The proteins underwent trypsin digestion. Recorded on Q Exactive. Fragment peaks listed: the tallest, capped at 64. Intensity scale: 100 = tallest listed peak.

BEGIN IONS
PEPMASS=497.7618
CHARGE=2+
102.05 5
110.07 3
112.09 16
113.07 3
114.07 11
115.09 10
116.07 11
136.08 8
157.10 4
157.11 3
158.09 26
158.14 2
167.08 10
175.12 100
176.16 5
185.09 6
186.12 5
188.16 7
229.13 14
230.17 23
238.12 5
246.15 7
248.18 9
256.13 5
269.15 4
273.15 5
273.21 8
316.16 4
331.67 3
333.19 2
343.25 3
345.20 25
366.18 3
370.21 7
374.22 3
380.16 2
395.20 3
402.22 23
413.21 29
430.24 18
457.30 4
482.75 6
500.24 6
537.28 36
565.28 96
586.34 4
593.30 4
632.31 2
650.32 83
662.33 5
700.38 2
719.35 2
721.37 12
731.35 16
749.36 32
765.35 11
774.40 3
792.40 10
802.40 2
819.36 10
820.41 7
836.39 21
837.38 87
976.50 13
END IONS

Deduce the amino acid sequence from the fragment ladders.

The precursor is at m/z 497.7618, its charge is 2+, and its neutral mass is 993.509 Da.

The y ions, taken from the C-terminus, build up from water plus a proton (19.018):
y1 175.12: +156.10 = R
y2 246.15: +71.03 = A
y3 333.19: +87.04 = S
y4 430.24: +97.05 = P
y5 593.30: +163.06 = Y
y6 650.32: +57.02 = G
From the final y ion to the whole peptide (MH+): 344.20 = D with the terminal +229.16

b series (read from the N-terminus; start 1.007, a proton):
b1 345.20: +344.19 = D with the terminal +229.16
b2 402.22: +57.02 = G
b3 565.28: +163.06 = Y
b4 662.33: +97.05 = P
b5 749.36: +87.03 = S
End of the b ladder to MH+ - H2O: 227.15 = tentatively A + R, or L/I + N, or Q + V, order unknown

The assignment is [+229.1629]-DGYPSAR, and calculation gives its mass as 993.508 Da.

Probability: 0.99
Fragment annotation:
112.09  imm. R-NH3
136.08  imm. Y
157.10  internal PS-CO
157.11  y_1-H2O+
158.09  y_1-NH3+
167.08  internal PS-H2O
175.12  y_1+
185.09  internal PS
229.13  y_2-NH3+
230.17  whole tag
238.12  internal PSA-H2O
246.15  y_2+
256.13  internal PSA
316.16  y_3-NH3+
333.19  y_3+
345.20  b_1+
374.22  a_2+
402.22  b_2+
413.21  y_4-NH3+
430.24  y_4+
537.28  a_3+
565.28  b_3+
593.30  y_5+
632.31  y_6-H2O+
650.32  y_6+
662.33  b_4+
721.37  a_5+
731.35  b_5-H2O+
749.36  b_5+
802.40  b_6-H2O+